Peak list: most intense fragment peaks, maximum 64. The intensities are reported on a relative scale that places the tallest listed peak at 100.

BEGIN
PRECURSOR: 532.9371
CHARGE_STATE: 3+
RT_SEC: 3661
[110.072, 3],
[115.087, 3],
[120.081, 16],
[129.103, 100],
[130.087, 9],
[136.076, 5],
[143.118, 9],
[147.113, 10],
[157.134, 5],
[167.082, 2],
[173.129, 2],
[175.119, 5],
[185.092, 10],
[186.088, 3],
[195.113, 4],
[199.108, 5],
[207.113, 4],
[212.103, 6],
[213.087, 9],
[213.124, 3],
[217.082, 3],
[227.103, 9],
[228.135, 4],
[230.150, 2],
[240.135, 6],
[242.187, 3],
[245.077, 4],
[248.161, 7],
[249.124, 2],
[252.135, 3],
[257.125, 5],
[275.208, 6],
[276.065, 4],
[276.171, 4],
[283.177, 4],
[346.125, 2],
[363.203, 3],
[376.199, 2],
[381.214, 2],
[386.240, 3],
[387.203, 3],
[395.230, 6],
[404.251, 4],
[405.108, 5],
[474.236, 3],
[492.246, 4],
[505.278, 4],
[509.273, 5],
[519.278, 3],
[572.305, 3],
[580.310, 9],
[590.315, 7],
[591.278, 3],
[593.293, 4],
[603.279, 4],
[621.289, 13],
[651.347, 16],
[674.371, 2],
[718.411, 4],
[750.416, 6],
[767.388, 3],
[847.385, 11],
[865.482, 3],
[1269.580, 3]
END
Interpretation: KFSEEPEVAANFTK
Posterior probability: 0.99
Next best: none
PTMs: none
Formula: C72H109N17O24
Error: +4.0 ppm
Matched intensity: 57%
Bond coverage: 11 of 13
From protein: Nucleolar protein 56 (Nop56, Q9D6Z1)
Position in protein: 552-565
Organism: Mus musculus
Neutral mass: 1595.789 Da
Stretches of unproven order: K1-F2, P6-E7
Peak assignments: y1 at 147.113, y2 at 248.161, y3 at 395.230, y4 at 509.273, y5 at 580.310, y6 at 651.347, y7 at 750.416, b2 at 276.171, b3 at 363.203, b4 at 492.246, b5 at 621.289, b7 at 847.385, y1-H2O at 129.103, y1-NH3 at 130.087, y2-H2O at 230.150, b4-H2O at 474.236, b5-H2O at 603.279, a5 at 593.293, AAN internal at 257.125, SEE internal at 346.125, imm F at 120.081

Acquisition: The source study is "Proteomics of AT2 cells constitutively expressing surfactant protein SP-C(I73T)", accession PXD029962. The sample analysed here came from Mus musculus. The sample: strain: C57BL/6J; material: isolated lung alveolar type 2 cells; genotype: Sftpc I73T knock-in (I73T/CreERT). Digested with trypsin. Fragmentation: HCD; instrument: Q Exactive HF.